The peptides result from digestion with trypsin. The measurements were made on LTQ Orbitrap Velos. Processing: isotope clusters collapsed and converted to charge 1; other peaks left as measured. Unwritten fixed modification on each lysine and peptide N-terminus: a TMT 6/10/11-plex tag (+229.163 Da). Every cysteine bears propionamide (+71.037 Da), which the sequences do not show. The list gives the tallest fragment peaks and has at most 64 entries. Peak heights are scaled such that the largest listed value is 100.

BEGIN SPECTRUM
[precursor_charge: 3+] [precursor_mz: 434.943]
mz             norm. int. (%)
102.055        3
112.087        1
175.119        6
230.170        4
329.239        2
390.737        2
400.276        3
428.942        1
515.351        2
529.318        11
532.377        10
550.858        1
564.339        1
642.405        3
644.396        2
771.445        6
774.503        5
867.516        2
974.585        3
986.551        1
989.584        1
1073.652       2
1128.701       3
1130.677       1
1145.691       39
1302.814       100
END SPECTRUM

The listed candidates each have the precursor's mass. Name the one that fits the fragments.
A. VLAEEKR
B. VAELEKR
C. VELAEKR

B: VAELEKR.

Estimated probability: 0.99
What each peak is: 102.055 = immonium E; 112.087 = immonium R-NH3; 175.119 = y1; 230.170 = tag ion; 329.239 = b1; 400.276 = b2; 428.942 = precursor-H2O+++; 515.351 = y2-NH3; 529.318 = b3; 532.377 = y2; 642.405 = b4; 644.396 = y3-NH3; 771.445 = b5; 774.503 = y4; 974.585 = y6; 1128.701 = b6; 1302.814 = precursor